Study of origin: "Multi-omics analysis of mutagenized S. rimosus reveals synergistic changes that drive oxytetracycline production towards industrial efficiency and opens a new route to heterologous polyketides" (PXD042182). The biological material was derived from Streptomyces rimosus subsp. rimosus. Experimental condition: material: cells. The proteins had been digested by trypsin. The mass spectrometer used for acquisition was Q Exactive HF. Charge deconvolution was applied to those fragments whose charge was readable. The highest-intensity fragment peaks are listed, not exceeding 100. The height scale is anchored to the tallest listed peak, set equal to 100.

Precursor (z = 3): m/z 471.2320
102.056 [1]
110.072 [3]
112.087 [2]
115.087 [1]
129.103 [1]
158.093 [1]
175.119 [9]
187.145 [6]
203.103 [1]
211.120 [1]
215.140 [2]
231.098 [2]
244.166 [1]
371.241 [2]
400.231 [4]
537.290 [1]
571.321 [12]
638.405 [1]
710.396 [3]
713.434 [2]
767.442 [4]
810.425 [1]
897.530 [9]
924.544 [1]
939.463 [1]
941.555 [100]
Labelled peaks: 102.06 [imm E] | 110.07 [imm H] | 112.09 [imm R-NH3] | 158.09 [y1-NH3] | 175.12 [y1] | 187.15 [a2] | 215.14 [b2] | 400.23 [y3] | 537.29 [y4] | 810.43 [y7] | 939.46 [y8]
Suggested sequence: ITEEEATTHPQR
Confidence: confident, 99%
Modified residues: none; Formula: C58H94N18O23; Mass error: +0.2 ppm; From protein: PP2C-family Ser/Thr phosphatase (pstP1, A0ABY3Z268); Residues: 157-168; Species: Streptomyces rimosus; Observed mass: 1410.674 Da; Residues the ladder does not order: I1-T2, A6-T8, P10-Q11